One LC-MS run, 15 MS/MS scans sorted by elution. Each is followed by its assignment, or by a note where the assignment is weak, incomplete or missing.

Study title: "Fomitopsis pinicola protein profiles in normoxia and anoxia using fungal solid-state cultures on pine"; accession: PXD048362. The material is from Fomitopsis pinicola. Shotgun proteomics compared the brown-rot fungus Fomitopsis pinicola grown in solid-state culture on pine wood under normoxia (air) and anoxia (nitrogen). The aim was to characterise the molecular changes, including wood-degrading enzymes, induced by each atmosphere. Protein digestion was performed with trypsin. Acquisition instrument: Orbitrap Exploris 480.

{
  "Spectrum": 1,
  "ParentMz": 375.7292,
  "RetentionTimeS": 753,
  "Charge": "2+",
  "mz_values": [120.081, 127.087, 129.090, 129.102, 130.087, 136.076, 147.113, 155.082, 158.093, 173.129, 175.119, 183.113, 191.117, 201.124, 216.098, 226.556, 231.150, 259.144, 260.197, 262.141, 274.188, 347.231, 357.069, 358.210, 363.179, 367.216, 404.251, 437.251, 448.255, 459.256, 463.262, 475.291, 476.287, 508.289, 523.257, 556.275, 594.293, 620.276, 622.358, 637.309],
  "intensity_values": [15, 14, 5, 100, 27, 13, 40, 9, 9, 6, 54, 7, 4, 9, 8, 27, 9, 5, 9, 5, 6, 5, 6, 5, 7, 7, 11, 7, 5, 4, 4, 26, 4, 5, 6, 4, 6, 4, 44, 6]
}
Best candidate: KFAGSLK 98%
Formula: C35H59N9O9
Cleavages seen: 6 of 6
Peak assignments:
- y1 +K, 147.113
- y2 +L, 260.197
- y3 +S, 347.231
- y4 +G, 404.251
- y5 +A, 475.291
- y6 +F, 622.358
- y1-H2O, 129.102
- y1-NH3, 130.087
- b2-NH3, 259.144
- precursor-NH3^2, 367.216
- AGS internal, 216.098
- imm. F, 120.081

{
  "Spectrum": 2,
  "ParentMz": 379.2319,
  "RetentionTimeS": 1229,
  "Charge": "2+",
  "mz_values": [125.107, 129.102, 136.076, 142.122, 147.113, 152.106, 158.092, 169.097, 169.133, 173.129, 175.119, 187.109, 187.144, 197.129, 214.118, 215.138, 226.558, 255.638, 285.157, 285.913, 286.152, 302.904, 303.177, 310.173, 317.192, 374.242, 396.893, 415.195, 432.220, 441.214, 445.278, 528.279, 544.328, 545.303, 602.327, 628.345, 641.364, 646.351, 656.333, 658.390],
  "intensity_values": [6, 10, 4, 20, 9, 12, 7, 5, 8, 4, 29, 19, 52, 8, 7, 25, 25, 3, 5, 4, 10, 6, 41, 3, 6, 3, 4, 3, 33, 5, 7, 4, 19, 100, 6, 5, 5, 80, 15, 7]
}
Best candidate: VNVANIK 70% / VNAVVQK 10%
Peak assignments under the best match:
- y1 +K, 147.113
- y3 +NI, 374.242
- y4 +A, 445.278
- y6 +NV, 658.390
- b2 +VN, 214.118
- y1-H2O, 129.102
- y6-NH3, 641.364

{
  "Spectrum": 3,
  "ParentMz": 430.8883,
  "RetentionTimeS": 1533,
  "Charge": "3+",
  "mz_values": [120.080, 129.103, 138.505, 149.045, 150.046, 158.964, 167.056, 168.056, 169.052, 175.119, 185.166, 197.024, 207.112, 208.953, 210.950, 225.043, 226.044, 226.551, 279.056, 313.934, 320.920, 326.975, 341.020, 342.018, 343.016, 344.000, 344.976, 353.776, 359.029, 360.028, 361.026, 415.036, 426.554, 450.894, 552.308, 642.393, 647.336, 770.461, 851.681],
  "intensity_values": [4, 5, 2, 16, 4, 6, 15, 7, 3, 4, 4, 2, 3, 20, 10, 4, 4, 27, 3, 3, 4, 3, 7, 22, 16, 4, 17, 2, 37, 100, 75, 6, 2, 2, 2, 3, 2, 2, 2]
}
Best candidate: unidentified

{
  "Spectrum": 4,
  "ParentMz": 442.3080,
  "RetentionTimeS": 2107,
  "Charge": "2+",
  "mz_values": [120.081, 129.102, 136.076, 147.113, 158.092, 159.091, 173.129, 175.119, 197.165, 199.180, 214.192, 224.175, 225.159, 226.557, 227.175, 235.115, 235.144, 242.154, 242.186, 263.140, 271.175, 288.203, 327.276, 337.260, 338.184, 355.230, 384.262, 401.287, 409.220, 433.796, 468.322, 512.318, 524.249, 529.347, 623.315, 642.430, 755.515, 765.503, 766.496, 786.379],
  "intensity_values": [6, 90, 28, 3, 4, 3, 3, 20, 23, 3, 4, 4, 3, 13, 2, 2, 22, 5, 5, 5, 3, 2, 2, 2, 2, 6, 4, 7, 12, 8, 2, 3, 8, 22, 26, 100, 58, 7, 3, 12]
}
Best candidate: KILQLLR 98%
Formula: C41H78N12O9
Cleavages seen: 6 of 6
Peak assignments:
- y1 +R, 175.119
- y2 +L, 288.203
- y3 +L, 401.287
- y4 +Q, 529.347
- y5 +L, 642.430
- y6 +I, 755.515
- b2 +KI, 242.186
- y1-NH3, 158.092
- y2-NH3, 271.175
- y3-NH3, 384.262
- y4-NH3, 512.318
- b2-H2O, 224.175
- b2-NH3, 225.159
- b3-H2O, 337.260
- a2, 214.192
- a3, 327.276
- precursor-NH3^2, 433.796
- IL-CO internal, 199.180
- IL internal, 227.175

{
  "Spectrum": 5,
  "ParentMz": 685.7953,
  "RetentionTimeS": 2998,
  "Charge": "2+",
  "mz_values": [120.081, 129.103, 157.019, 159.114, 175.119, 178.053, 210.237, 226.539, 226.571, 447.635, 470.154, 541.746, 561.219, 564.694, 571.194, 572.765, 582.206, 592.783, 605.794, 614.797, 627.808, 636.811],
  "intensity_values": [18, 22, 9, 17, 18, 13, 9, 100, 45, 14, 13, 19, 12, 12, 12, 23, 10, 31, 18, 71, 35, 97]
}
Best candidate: not identified

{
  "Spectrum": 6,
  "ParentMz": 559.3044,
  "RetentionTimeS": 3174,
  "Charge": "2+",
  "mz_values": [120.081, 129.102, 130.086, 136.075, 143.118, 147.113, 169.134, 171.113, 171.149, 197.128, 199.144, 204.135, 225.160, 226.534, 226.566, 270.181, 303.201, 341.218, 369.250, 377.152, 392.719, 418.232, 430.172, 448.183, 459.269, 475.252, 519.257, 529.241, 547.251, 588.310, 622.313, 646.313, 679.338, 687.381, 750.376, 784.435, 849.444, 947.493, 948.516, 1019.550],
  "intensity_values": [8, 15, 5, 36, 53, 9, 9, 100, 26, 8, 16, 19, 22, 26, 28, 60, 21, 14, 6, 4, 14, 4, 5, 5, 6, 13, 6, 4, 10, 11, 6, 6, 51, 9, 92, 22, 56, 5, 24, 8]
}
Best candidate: GIYPVEGLGGR 90%
Formula: C50H80N14O15
Cleavages seen: 5 of 10
From protein: SEC7 domain-containing protein (FOMPIDRAFT_100615, S8E6D5)
Peak assignments:
- y5, 459.269
- y6 +E, 588.310
- y7 +V, 687.381
- y8 +P, 784.435
- y8^2, 392.719
- y9 +Y, 947.493
- b2 +GI, 171.113
- a2, 143.118
- imm. Y, 136.075

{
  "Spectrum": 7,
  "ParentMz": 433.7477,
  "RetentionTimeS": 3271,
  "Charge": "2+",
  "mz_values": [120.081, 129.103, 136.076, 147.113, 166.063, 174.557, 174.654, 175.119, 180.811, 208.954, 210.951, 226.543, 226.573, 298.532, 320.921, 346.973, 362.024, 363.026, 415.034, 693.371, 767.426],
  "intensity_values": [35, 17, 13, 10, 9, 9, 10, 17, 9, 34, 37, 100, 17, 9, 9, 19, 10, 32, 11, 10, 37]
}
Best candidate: no peptide assigned

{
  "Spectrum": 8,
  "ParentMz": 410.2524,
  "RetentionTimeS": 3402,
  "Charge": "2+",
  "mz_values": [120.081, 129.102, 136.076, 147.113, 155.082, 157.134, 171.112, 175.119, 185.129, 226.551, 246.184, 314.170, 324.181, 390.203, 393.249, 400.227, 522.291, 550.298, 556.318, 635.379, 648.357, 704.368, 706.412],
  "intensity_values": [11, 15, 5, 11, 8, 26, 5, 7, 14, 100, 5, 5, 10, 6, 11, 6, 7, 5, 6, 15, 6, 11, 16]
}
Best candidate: LALEFVK 95%
Formula: C40H66N8O10
Cleavages seen: 6 of 6
From protein: thioredoxin-dependent peroxiredoxin (FOMPIDRAFT_1027555, S8EP52)
Peak assignments:
- y1 +K, 147.113
- y2 +V, 246.184
- y3 +F, 393.249
- y4 +E, 522.291
- y5 +L, 635.379
- y6 +A, 706.412
- b2 +LA, 185.129
- y1-H2O, 129.102
- b5-H2O, 556.318
- a2, 157.134
- ALE internal, 314.170
- LEF internal, 390.203
- imm. F, 120.081

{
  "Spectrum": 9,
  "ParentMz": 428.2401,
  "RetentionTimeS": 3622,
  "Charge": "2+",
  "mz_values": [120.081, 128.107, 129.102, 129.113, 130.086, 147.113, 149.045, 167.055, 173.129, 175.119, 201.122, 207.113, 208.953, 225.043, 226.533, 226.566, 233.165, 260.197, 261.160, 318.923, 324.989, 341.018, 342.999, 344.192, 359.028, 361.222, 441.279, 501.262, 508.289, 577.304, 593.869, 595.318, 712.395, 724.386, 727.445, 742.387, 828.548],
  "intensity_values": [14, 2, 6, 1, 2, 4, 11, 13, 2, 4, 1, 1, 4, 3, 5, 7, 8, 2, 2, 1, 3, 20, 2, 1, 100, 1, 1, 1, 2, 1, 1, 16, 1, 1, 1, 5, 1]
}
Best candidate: LFSFSVR 90%
Formula: C41H62N10O10
Cleavages seen: 5 of 6
From protein: Clathrin heavy chain (FOMPIDRAFT_98027, S8FRR9)
Peak assignments:
- y1 +R, 175.119
- y3 +SV, 361.222
- y4 +F, 508.289
- y5 +S, 595.318
- y6 +F, 742.387
- b2 +LF, 261.160
- y3-NH3, 344.192
- y5-H2O, 577.304
- y6-H2O, 724.386
- a2, 233.165
- imm. F, 120.081
- imm. R, 129.113

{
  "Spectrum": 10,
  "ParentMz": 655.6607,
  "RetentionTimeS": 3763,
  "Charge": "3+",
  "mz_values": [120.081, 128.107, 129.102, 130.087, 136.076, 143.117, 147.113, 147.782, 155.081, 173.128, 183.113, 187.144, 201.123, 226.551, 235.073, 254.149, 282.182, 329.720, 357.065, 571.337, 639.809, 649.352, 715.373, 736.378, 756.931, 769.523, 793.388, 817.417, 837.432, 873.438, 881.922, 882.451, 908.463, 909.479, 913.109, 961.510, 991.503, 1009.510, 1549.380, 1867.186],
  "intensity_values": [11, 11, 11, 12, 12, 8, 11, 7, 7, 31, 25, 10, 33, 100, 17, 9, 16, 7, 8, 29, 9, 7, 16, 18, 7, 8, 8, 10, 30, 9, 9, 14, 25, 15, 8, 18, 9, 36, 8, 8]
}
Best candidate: no peptide assigned

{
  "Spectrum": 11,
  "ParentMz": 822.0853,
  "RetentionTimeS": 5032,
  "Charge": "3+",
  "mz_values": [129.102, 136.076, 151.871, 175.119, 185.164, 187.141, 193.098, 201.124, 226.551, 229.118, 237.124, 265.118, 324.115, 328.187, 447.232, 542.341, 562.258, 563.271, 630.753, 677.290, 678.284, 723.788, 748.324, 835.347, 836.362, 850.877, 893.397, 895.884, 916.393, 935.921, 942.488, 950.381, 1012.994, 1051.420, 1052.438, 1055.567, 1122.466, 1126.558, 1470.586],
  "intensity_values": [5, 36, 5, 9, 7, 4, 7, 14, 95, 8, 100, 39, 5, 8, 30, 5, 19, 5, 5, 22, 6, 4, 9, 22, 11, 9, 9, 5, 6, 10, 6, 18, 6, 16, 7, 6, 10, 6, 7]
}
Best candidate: unknown

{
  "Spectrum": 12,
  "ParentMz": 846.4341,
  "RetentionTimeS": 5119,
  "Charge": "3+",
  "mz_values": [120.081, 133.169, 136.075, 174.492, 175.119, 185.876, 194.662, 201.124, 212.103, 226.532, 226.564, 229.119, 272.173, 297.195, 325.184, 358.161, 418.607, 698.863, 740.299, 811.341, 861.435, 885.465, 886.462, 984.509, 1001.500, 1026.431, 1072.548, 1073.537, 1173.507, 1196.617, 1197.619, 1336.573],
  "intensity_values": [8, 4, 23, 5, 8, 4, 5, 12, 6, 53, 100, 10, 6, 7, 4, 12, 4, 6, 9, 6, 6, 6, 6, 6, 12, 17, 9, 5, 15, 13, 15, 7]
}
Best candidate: unidentified
Part of the spectrum fits: DLEYFSQAGFDMDR (2+), giving y1 175.119, b2 229.119, b3 358.161, y6 740.299, y7 811.341, y9 1026.431, y10 1173.507

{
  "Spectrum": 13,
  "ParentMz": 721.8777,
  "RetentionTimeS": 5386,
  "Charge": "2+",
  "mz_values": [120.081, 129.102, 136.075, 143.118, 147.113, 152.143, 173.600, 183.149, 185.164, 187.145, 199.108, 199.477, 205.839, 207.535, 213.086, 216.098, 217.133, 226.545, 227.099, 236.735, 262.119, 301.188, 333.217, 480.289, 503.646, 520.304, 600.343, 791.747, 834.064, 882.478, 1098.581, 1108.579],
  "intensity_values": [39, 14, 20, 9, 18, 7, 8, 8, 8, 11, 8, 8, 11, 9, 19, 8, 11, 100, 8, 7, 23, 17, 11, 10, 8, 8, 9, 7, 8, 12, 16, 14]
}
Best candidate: no confident match

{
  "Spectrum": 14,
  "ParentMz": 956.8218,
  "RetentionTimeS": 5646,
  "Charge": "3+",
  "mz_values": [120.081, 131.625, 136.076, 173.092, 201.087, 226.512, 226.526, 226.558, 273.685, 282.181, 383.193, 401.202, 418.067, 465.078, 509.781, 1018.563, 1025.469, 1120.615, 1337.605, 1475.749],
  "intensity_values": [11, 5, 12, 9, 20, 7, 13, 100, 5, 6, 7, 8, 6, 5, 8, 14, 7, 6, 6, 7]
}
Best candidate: AELSVIDSVWGHVAGGSANPADVAFVTAK 60%
Peak assignments:
- y10, 1018.563
- y10^2, 509.781
- y16, 1475.749
- b2 +AE, 201.087
- b4 +LS, 401.202
- b4-H2O, 383.193
- a2, 173.092
- imm. F, 120.081

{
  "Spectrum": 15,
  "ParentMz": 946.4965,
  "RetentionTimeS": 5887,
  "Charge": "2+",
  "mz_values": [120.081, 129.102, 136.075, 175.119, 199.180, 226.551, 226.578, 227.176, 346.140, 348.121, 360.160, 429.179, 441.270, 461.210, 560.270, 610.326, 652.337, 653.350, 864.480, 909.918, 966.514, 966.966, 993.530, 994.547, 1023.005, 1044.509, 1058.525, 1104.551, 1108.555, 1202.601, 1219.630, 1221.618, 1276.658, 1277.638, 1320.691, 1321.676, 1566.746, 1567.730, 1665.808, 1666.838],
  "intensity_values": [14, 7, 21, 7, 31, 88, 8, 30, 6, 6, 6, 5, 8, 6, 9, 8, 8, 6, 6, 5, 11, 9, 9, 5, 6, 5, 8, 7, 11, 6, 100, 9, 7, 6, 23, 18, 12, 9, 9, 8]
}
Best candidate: unidentified